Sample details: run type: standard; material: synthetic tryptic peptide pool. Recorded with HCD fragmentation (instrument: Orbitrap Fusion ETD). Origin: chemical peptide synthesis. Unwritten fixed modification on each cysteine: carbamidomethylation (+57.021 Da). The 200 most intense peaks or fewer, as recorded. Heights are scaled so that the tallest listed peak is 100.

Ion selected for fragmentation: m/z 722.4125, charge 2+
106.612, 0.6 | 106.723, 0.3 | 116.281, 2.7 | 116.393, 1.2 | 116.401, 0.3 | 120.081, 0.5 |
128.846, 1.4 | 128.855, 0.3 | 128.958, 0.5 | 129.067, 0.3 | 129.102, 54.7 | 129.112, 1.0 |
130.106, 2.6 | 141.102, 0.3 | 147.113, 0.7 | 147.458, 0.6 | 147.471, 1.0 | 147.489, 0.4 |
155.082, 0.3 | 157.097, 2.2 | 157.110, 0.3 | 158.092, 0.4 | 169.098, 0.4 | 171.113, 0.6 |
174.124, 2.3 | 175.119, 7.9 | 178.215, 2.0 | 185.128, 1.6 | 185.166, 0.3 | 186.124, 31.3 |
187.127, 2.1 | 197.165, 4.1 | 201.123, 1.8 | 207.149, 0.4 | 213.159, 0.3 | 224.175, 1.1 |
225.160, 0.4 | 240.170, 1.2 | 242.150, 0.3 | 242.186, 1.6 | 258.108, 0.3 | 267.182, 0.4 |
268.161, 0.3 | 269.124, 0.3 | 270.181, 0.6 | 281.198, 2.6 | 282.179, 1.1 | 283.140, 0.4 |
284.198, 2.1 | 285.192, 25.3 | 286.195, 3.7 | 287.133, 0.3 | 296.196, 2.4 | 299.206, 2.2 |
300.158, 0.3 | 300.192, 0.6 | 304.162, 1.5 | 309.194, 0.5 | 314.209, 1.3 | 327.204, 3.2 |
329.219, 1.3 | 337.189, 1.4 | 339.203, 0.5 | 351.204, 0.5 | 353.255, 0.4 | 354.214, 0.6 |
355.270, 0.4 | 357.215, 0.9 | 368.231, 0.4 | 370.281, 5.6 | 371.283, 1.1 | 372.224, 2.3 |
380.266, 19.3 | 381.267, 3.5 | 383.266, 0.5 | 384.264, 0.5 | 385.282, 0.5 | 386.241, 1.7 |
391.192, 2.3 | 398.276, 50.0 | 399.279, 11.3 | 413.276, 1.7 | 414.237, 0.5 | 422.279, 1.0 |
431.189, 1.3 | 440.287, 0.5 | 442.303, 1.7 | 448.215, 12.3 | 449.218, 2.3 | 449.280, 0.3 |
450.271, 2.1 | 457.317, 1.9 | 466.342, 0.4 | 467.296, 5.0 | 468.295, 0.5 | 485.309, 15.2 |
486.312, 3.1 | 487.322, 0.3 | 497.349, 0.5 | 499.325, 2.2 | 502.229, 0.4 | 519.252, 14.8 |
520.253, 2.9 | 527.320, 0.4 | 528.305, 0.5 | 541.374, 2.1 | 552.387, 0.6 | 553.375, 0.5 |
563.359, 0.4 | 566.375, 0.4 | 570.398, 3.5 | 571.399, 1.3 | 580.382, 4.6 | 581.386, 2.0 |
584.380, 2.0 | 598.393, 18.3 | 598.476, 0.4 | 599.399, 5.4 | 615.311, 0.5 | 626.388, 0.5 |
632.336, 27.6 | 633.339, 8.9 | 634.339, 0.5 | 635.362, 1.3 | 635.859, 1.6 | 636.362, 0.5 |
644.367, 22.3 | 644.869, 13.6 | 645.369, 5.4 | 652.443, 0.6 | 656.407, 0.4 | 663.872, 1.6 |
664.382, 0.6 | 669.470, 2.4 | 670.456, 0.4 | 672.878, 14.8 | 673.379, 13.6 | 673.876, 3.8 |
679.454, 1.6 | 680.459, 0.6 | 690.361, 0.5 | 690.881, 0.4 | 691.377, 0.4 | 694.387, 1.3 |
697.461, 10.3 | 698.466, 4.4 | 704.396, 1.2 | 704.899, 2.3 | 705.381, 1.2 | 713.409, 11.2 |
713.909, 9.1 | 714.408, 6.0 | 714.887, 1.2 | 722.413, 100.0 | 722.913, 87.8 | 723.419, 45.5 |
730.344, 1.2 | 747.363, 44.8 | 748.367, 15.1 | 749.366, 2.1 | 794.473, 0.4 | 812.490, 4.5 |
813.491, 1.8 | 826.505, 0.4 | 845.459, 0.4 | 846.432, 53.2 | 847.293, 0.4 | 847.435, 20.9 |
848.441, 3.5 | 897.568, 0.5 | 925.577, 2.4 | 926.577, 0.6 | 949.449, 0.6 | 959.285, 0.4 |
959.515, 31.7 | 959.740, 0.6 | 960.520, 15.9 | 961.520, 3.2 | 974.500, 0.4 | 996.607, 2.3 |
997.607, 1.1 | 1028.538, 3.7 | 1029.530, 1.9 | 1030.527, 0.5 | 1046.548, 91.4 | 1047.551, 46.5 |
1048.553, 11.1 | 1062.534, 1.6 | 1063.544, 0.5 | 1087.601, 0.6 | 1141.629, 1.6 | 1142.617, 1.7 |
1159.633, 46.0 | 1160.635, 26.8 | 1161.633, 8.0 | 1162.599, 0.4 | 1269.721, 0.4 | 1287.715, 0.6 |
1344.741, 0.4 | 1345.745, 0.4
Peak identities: y1+ +R (175.119); y2+ +E (304.162); y3+ +S (391.192); y4+ +G (448.215); y5+ +A (519.252); y6+ +L (632.336); y7+ +D (747.363); y8+ +V (846.432); y9+ +L (959.515); y10+ +S (1046.548); y11+ +L (1159.633); y12++ +K (644.367); y13+ +G (1344.741); y13++ (672.878); b2+ +VG (157.097); b3+ +K (285.192); b4+ +L (398.276); b5+ +S (485.309); b6+ +L (598.393); b7+ +V (697.461); b8+ +D (812.490); b9+ +L (925.577); b10+ +A (996.607); b11++ +G (527.320); b13++ +SE (635.362); y1-H2O+ (157.110); y1-NH3+ (158.092); y2-NH3+ (287.133); y4-NH3+ (431.189); y5-NH3+ (502.229); y6-NH3+ (615.311); y7-NH3+ (730.344); y10-H2O+ (1028.538); y11-H2O+ (1141.629); y12-NH3++ (635.859); y13-H2O++ (663.872); b3-H2O+ (267.182); b4-H2O+ (380.266); b5-H2O+ (467.296); b6-H2O+ (580.382); b7-H2O+ (679.454); b8-H2O+ (794.473); a2+ (129.102); a4+ (370.281); a5+ (457.317); a6+ (570.398); a7+ (669.470); a9+ (897.568); p-H2O++ (713.409); p++ (722.413); int AG (129.067); int LA (185.128); int LV-CO (185.166); int GK (186.124); int LS (201.123); int LV (213.159); int LAG (242.150); int KL (242.186); int SLV-H2O (282.179); int LSL-H2O (296.196); int GKL (299.206); int DLA (300.158); int SLV (300.192); int LSL (314.209); int KLS (329.219); int GKLS (386.241); int LSLV (413.276); int KLSL (442.303); imm R (129.112); a2+ isotope (130.106); int GK isotope (187.127); b3+ isotope (286.195); a4+ isotope (371.283); b4-H2O+ isotope (381.267); b4+ isotope (399.279); y4+ isotope (449.218); b5-H2O+ isotope (468.295); b5+ isotope (486.312); b5+ 2nd isotope (487.322); y5+ isotope (520.253); a6+ isotope (571.399); b6-H2O+ isotope (581.386); b6+ isotope (599.399); y6+ isotope (633.339); y6+ 2nd isotope (634.339); y12-NH3++ isotope (636.362); y12++ isotope (644.869); y12++ 2nd isotope (645.369); y13-H2O++ isotope (664.382); y13++ isotope (673.379); y13++ 2nd isotope (673.876); b7-H2O+ isotope (680.459); b7+ isotope (698.466); p-H2O++ isotope (713.909); p-H2O++ 2nd isotope (714.408); p++ isotope (722.913); p++ 2nd isotope (723.419); y7+ isotope (748.367); y7+ 2nd isotope (749.366); b8+ isotope (813.491); y8+ isotope (847.435); y8+ 2nd isotope (848.441); b9+ isotope (926.577); y9+ isotope (960.520); y9+ 2nd isotope (961.520); b10+ isotope (997.607); y10-H2O+ isotope (1029.530); y10-H2O+ 2nd isotope (1030.527); y10+ isotope (1047.551); y10+ 2nd isotope (1048.553); y11-H2O+ isotope (1142.617); y11+ isotope (1160.635); y11+ 2nd isotope (1161.633); y13+ isotope (1345.745)
Proposed peptide: VGKLSLVDLAGSER - almost certain, 99%
Modifications: none; Molecular formula: C62H110N18O21; Measured neutral mass: 1442.810 Da; Stretches of unproven order: none